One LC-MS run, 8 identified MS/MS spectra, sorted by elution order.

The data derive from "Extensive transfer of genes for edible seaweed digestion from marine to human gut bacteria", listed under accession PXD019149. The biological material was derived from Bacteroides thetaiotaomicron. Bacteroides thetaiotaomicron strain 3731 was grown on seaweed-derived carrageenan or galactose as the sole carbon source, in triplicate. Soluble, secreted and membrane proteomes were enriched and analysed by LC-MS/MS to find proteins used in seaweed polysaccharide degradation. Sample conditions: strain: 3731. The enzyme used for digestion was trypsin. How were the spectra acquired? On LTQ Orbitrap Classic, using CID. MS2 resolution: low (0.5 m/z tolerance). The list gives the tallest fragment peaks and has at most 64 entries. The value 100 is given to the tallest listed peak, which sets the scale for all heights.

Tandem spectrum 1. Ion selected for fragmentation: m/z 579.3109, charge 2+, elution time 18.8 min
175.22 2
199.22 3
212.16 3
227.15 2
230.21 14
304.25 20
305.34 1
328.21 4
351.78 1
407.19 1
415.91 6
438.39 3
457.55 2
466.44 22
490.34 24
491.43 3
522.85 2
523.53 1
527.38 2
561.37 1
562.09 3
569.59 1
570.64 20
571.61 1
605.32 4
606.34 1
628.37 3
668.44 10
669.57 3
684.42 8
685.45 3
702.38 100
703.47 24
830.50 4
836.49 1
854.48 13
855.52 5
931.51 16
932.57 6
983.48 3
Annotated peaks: {"y1": 175.22, "a2": 199.22, "b2": 227.15, "y2": 304.25, "b3": 328.21, "y7(2+)": 415.91, "b4-H2O": 438.39, "y8(2+)": 466.44, "y4": 490.34, "y4 isotope": 491.43, "y9(2+)": 522.85, "p-H2O(2+)": 570.64, "y5": 605.32, "y5 isotope": 606.34, "b6": 668.44, "b6 isotope": 669.57, "y6-H2O": 684.42, "y6-H2O isotope": 685.45, "y6": 702.38, "y6 isotope": 703.47, "y7": 830.50, "b8-H2O": 836.49, "b8": 854.48, "b8 isotope": 855.52, "y8": 931.51, "y8 isotope": 932.57, "b9": 983.48}
Best match: LITKPN[+0.9840]GEER, 99%

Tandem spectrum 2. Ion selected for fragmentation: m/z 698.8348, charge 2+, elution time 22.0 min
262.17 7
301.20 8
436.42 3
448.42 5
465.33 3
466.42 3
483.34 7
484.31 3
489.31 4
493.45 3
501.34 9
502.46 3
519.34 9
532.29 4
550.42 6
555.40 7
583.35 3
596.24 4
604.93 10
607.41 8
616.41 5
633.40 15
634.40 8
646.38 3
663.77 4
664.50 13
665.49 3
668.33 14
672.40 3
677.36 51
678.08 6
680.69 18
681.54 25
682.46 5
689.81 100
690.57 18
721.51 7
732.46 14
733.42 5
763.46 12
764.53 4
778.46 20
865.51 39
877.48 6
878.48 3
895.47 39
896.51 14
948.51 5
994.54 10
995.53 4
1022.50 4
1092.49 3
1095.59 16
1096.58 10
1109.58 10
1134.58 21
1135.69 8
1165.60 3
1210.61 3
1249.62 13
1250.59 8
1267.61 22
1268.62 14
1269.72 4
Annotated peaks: {"y2": 262.17, "b3": 301.20, "b5-H2O": 483.34, "b5": 501.34, "b5 isotope": 502.46, "y5": 519.34, "y6": 633.40, "b6-H2O": 646.38, "b6": 664.50, "b6 isotope": 665.49, "p-H2O(2+)": 689.81, "y7": 732.46, "y7 isotope": 733.42, "b7": 763.46, "b7 isotope": 764.53, "y8": 895.47, "y8 isotope": 896.51, "b9": 948.51, "y9": 994.54, "y9 isotope": 995.53, "y10": 1095.59, "y10 isotope": 1096.58, "b11": 1134.58, "b11 isotope": 1135.69, "y11": 1210.61, "b12": 1249.62, "y12": 1267.61, "y12 isotope": 1268.62}
Best match: KGDTVYVNAGEDK picked at isotope +1, 90%

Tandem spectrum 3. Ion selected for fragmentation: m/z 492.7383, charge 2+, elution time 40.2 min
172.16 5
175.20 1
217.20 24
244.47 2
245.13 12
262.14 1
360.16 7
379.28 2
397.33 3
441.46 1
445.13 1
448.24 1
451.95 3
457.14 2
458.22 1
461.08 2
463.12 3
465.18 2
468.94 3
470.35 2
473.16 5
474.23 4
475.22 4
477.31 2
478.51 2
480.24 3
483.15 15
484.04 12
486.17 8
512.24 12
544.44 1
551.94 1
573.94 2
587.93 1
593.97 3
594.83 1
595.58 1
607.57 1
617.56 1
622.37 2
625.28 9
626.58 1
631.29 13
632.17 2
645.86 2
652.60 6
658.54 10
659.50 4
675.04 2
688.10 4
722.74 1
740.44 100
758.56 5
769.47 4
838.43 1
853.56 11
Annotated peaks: {"a2": 217.20, "b2": 245.13, "b3": 360.16, "y3-H2O": 379.28, "y3": 397.33, "b4": 473.16, "y4": 512.24, "y5": 625.28, "y6": 740.44, "y7": 853.56}
Best match: MIDIN[+0.9840]SYK, 99%

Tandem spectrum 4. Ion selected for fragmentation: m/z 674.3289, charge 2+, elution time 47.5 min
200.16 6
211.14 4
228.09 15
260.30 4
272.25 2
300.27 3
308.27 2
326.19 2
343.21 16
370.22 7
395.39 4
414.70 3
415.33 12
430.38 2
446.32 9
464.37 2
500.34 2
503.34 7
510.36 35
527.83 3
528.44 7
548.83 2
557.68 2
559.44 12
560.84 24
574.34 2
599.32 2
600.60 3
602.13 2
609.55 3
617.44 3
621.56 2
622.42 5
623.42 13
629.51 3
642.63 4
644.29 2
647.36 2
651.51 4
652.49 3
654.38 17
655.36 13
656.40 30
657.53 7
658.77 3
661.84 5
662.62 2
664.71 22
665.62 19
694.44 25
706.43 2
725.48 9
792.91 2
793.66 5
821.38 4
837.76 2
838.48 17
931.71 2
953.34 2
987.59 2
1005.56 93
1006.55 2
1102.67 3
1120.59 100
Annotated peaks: {"a2": 200.16, "b2-NH3": 211.14, "b2": 228.09, "b3-NH3": 326.19, "b3": 343.21, "y3": 395.39, "y9(2+)": 503.34, "y4": 510.36, "y10(2+)": 560.84, "y11(2+)": 617.44, "y5": 623.42, "b6": 654.38, "y6": 694.44, "b7": 725.48, "b8-NH3": 821.38, "b8": 838.48, "y9-H2O": 987.59, "y9": 1005.56, "y9 isotope": 1006.55, "y10-H2O": 1102.67, "y10": 1120.59}
Best match: NIDPDVAIN[+0.9840]GYR, 99%

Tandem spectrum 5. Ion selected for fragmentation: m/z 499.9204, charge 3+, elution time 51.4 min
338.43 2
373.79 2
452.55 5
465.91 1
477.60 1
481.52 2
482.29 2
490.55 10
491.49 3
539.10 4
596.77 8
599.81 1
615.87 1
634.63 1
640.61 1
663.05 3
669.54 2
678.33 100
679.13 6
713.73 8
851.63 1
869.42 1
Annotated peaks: {"y10(2+)": 539.10, "y11(2+)": 596.77, "y12-H2O(2+)": 669.54, "y12(2+)": 678.33, "y13(2+)": 713.73}
Best match: AAYDFALAN[+0.9840]GMKPK, 90%

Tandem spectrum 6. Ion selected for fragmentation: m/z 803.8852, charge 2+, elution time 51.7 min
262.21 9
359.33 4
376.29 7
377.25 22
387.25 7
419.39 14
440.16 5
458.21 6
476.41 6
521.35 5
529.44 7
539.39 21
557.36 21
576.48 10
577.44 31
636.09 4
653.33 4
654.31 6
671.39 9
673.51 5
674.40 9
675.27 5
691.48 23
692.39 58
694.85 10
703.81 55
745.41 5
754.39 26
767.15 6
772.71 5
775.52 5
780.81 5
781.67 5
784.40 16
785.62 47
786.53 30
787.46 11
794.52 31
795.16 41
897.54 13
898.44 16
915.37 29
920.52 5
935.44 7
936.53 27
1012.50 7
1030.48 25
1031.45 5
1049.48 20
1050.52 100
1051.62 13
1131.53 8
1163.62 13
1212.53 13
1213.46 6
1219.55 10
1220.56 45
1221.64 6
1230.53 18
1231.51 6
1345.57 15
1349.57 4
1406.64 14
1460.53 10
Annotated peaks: {"y2": 262.21, "y3": 377.25, "b4": 387.25, "y4-H2O": 458.21, "y4": 476.41, "a6": 529.44, "b6-H2O": 539.39, "b6": 557.36, "y5": 577.44, "b7-H2O": 653.33, "b7-NH3": 654.31, "b7": 671.39, "y6-H2O": 674.40, "y6": 692.39, "y13-H2O(2+)": 694.85, "y13(2+)": 703.81, "y14-H2O(2+)": 745.41, "y14(2+)": 754.39, "b8-H2O": 784.40, "p-H2O(2+)": 795.16, "b9-H2O": 897.54, "b9-NH3": 898.44, "b9": 915.37, "y8": 936.53, "b10-H2O": 1012.50, "b10": 1030.48, "b10 isotope": 1031.45, "y9": 1050.52, "y9 isotope": 1051.62, "b11": 1131.53, "y10": 1163.62, "b12-H2O": 1212.53, "y11": 1220.56, "y11 isotope": 1221.64, "b12": 1230.53, "b12 isotope": 1231.51, "b13": 1345.57, "y12": 1349.57, "y13": 1406.64, "b14": 1460.53}
Best match: VTGEGINMIDTVN[+0.9840]DK, 98%

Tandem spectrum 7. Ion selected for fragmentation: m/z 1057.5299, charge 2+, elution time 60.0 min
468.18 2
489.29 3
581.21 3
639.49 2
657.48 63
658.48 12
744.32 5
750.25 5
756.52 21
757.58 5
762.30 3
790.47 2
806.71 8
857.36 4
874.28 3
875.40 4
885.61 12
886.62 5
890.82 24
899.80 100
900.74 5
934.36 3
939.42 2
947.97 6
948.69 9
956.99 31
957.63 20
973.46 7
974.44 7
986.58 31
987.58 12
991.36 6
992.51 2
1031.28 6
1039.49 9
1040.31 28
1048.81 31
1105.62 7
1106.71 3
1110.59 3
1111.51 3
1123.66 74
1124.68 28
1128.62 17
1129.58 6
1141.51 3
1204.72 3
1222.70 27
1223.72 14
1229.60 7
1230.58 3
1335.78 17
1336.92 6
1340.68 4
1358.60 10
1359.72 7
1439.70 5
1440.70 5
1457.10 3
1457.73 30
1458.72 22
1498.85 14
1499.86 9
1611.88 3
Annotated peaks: {"y5": 489.29, "y7-H2O": 639.49, "y7": 657.48, "y7 isotope": 658.48, "y8": 756.52, "y8 isotope": 757.58, "b7-NH3": 762.30, "y15(2+)": 806.71, "b8-NH3": 875.40, "y9": 885.61, "y9 isotope": 886.62, "y17(2+)": 899.80, "y18(2+)": 956.99, "b9-H2O": 973.46, "b9-NH3": 974.44, "y10": 986.58, "y10 isotope": 987.58, "p-H2O(2+)": 1048.81, "y11-H2O": 1105.62, "y11-H2O isotope": 1106.71, "b10-H2O": 1110.59, "b10-NH3": 1111.51, "y11": 1123.66, "y11 isotope": 1124.68, "b10": 1128.62, "b10 isotope": 1129.58, "y12-H2O": 1204.72, "y12": 1222.70, "y12 isotope": 1223.72, "b11": 1229.60, "b11 isotope": 1230.58, "y13": 1335.78, "y13 isotope": 1336.92, "b12-H2O": 1340.68, "b12": 1358.60, "b12 isotope": 1359.72, "b13-H2O": 1439.70, "b13-NH3": 1440.70, "b13": 1457.73, "b13 isotope": 1458.72, "y14": 1498.85, "y14 isotope": 1499.86, "y15": 1611.88}
Best match: SNN[+0.9840]GEIYLVHTEVPASLGGR, 95%

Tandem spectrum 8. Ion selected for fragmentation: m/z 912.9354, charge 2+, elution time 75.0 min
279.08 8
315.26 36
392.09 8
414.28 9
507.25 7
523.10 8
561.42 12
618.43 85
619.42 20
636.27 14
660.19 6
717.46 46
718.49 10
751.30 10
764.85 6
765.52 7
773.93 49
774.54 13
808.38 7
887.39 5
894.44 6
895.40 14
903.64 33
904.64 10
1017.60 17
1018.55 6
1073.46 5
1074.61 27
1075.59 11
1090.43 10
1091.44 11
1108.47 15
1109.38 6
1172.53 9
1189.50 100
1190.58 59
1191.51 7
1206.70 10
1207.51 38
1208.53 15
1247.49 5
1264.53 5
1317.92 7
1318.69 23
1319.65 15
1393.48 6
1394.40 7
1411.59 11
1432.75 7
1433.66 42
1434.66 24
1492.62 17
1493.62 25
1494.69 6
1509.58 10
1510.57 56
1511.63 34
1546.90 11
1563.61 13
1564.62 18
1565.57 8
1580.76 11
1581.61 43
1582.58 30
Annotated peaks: {"b2": 279.08, "y3": 315.26, "b3": 392.09, "y4": 414.28, "b4": 507.25, "y5": 561.42, "y6": 618.43, "y6 isotope": 619.42, "b5": 636.27, "y7": 717.46, "y7 isotope": 718.49, "b6": 751.30, "y14-H2O(2+)": 764.85, "y14(2+)": 773.93, "b7": 808.38, "a8": 894.44, "y8": 903.64, "y8 isotope": 904.64, "y9": 1017.60, "y9 isotope": 1018.55, "y10": 1074.61, "y10 isotope": 1075.59, "b9-H2O": 1090.43, "b9-NH3": 1091.44, "b9": 1108.47, "b9 isotope": 1109.38, "y11-NH3": 1172.53, "y11 or b10-H2O": 1189.50, "b10": 1207.51, "b10 isotope": 1208.53, "b11-NH3": 1247.49, "b11": 1264.53, "y12": 1318.69, "y12 isotope": 1319.65, "b12-H2O": 1393.48, "b12": 1411.59, "y13": 1433.66, "y13 isotope": 1434.66, "b13-H2O": 1492.62, "b13-NH3": 1493.62, "b13-NH3 isotope": 1494.69, "b13": 1510.57, "b13 isotope": 1511.63, "y14": 1546.90, "b14-NH3": 1564.62, "b14-NH3 isotope": 1565.57, "b14": 1581.61, "b14 isotope": 1582.58}
Best match: FMIDEN[+0.9840]GNWVGFVAPK, 99%